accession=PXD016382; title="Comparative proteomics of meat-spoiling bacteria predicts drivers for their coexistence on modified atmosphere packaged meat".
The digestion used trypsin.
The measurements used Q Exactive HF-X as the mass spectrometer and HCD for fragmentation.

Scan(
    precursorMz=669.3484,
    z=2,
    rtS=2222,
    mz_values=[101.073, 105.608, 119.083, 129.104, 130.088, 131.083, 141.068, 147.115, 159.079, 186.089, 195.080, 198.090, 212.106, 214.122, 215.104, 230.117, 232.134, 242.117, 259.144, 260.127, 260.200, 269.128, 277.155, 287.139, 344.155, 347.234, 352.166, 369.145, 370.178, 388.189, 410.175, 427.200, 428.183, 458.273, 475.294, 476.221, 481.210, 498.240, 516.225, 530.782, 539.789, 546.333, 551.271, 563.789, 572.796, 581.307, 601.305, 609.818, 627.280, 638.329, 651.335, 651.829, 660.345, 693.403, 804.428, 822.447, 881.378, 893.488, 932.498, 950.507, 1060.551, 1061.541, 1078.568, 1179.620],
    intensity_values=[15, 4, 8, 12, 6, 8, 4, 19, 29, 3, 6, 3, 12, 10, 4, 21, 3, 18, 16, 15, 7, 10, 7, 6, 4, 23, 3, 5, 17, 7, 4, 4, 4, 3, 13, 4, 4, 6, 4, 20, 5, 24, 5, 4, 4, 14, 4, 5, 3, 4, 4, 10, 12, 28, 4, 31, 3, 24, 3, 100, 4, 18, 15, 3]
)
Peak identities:
950.507	y9
822.447	y7
159.079	b2
693.403	y6
893.488	y8
546.333	y5
347.234	y3
230.117	int TQ
530.782	y10-H2O++
147.115	y1
1061.541	y10-NH3
242.117	b3-H2O
370.178	b4-H2O
260.127	b3
101.073	imm. Q
1078.568	y10
581.307	y11-H2O++
475.294	y4
660.345	precursor-H2O++
129.104	y1-H2O
212.106	int TQ-H2O
269.128	int GTQ-H2O
131.083	a2
260.200	y2
388.189	b4
287.139	int GTQ
130.088	y1-NH3
498.240	b6-H2O
609.818	y12-H2O++
539.789	y10++
427.200	b5-H2O
141.068	b2-H2O
428.183	b5-NH3
1060.551	y10-H2O
476.221	int EFAQ
186.089	int QG
232.134	a3
627.280	b7-H2O
1179.620	y11
932.498	y9-H2O
Top hit: TGTQGAEFAQSIK
Match probability: 99%
PTMs: none
Chemical formula: C57H92N16O21
Calculated mass: 1336.6623 Da
Precursor mass error: +14.9 ppm
Bond coverage: 11 of 12